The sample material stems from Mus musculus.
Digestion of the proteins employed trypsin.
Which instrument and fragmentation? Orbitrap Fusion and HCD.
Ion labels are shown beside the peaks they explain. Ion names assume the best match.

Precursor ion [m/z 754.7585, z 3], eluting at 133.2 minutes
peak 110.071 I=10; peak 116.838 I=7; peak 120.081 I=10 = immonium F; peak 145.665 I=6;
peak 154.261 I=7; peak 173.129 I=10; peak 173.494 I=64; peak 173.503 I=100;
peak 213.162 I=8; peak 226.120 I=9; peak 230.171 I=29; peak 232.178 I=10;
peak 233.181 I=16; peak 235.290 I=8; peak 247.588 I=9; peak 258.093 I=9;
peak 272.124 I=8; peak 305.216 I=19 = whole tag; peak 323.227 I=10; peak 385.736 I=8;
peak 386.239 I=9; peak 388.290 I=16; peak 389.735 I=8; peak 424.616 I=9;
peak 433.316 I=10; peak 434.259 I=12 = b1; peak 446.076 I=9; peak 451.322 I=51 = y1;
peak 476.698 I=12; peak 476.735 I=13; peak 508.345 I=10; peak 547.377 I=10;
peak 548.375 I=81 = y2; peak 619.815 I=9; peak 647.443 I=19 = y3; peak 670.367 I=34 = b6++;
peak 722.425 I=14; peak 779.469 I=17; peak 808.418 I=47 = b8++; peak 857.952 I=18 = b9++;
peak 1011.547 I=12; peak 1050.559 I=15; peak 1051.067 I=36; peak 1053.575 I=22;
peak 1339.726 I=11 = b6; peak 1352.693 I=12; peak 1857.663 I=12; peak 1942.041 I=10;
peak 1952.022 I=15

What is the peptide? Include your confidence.
[TMTpro]-EC[Carbamidomethyl]K[TMTpro]PTDFEVPK[TMTpro] [99%]

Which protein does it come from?
Nucleolar protein 9 (Nop9, Q8BMC4), residues 241 to 251.

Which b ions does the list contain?
b1, b6, b8 and b9.